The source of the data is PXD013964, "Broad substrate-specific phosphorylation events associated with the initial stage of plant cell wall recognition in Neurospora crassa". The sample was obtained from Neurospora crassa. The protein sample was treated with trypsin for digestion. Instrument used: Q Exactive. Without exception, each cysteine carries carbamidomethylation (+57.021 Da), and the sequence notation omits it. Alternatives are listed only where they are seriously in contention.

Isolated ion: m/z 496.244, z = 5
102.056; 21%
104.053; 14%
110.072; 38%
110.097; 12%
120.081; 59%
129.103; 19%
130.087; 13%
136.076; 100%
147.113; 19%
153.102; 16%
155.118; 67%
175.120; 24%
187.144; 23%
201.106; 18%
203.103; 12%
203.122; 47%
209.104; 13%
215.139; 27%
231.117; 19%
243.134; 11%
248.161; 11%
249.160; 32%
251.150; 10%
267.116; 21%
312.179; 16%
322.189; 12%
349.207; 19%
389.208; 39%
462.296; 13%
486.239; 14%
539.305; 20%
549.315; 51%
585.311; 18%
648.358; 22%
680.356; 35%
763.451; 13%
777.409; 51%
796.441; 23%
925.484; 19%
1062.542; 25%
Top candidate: VMYLEDDDIAHIHEGSLNIHR
How sure: 90%
Mods: none; Molecular formula: C107H165N31O35S; Explained intensity: 36%; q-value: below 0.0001; Taxon: Neurospora crassa; Precursor neutral mass: 2476.184 Da
Annotated peaks:
102.056,imm E
104.053,imm M
110.072,imm H
136.076,imm Y
175.120,y1
203.122,a2
231.117,b2
312.179,y2
322.189,int IAH
539.305,y4
796.441,y7
925.484,y8
1062.542,y9